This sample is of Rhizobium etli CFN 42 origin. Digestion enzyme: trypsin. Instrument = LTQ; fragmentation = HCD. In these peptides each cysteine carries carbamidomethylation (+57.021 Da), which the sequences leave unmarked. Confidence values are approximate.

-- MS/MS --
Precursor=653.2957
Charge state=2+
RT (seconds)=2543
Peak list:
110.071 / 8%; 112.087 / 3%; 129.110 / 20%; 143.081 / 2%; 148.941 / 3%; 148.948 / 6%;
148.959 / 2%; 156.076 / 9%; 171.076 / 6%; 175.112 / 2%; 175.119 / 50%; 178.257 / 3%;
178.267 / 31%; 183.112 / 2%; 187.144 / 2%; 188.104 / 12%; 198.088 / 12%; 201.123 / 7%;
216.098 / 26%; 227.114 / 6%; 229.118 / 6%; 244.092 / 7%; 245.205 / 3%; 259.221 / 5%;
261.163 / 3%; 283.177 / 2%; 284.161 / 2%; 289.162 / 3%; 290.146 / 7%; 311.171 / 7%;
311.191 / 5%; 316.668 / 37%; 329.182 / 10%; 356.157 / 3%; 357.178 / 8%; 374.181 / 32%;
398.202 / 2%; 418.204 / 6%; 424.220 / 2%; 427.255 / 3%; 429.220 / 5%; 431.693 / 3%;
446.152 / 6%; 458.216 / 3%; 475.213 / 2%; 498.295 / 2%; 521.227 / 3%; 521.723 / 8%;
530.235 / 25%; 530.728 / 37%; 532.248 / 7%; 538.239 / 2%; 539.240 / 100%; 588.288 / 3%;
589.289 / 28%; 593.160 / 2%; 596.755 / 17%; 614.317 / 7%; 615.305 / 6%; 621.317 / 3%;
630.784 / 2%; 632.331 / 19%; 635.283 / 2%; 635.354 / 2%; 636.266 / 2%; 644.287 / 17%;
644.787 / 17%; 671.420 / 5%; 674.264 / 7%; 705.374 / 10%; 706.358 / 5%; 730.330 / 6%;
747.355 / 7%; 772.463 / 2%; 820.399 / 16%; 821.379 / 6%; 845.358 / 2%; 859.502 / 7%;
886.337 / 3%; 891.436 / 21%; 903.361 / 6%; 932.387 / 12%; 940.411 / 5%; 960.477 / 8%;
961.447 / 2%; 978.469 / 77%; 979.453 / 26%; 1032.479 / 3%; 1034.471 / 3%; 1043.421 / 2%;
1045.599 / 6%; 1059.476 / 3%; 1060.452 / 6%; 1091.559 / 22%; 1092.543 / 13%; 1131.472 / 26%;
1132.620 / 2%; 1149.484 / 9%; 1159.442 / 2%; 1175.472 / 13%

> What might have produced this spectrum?
IDQSDDWRDR (confidence 99%)

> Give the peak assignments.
[(112.09, "immonium R-17"), (175.12, "y1"), (188.10, "int(QS-28)"), (198.09, "int(QS-18)"), (201.12, "a2"), (216.10, "int(QS)"), (229.12, "b2"), (244.09, "int(DQ)"), (290.15, "y2"), (329.18, "a3"), (357.18, "b3"), (374.18, "y5^2"), (429.22, "y3-17"), (431.69, "y6^2"), (446.15, "int(DQSD)"), (458.22, "int(DWR)"), (475.21, "y7^2"), (530.24, "y8-18^2"), (530.73, "y8-17^2"), (539.24, "y8^2"), (596.76, "y9^2"), (614.32, "y4-18"), (615.31, "y4-17"), (632.33, "y4"), (644.29, "prec-18^2"), (644.79, "prec-17^2"), (674.26, "b6"), (730.33, "y5-17"), (747.36, "y5"), (845.36, "y6-17"), (932.39, "y7-17"), (1060.45, "y8-17"), (1131.47, "b9"), (1175.47, "y9-17")]

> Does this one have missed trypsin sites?
1, after R8.

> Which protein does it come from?
Hypothetical conserved protein (RHE_CH04086, Q2K2V7), residues 4 to 13.

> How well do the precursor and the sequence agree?
The calculated m/z equals 653.2945; accordingly, the error equals +1.8 ppm.